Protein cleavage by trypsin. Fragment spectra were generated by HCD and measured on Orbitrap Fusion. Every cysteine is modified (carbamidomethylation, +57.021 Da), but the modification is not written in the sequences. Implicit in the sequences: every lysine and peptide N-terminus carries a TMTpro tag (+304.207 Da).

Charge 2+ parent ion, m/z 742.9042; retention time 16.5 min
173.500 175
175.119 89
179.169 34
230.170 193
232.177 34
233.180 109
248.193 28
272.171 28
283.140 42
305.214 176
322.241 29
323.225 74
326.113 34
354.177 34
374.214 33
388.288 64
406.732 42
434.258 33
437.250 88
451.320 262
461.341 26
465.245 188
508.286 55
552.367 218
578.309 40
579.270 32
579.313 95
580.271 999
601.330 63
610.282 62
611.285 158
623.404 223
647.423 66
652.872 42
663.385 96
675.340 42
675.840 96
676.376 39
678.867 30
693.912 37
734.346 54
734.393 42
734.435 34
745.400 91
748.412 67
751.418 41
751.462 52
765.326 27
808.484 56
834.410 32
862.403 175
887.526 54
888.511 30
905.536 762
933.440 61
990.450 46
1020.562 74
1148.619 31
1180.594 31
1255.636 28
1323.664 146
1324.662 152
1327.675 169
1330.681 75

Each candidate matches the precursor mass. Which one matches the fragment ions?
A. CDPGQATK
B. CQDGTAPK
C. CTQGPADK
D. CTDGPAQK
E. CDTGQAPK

A

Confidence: 99%
What each peak is: 283.140 int(PGQ), 305.214 whole tag, 354.177 int(PGQA), 437.250 a1, 451.320 y1, 465.245 b1, 552.367 y2, 580.271 b2, 623.404 y3, 734.346 b4, 734.393 precursor-NH3++, 734.435 y4-NH3, 751.462 y4, 808.484 y5, 834.410 a5, 862.403 b5, 887.526 y6-H2O, 888.511 y6-NH3, 905.536 y6, 933.440 b6, 1020.562 y7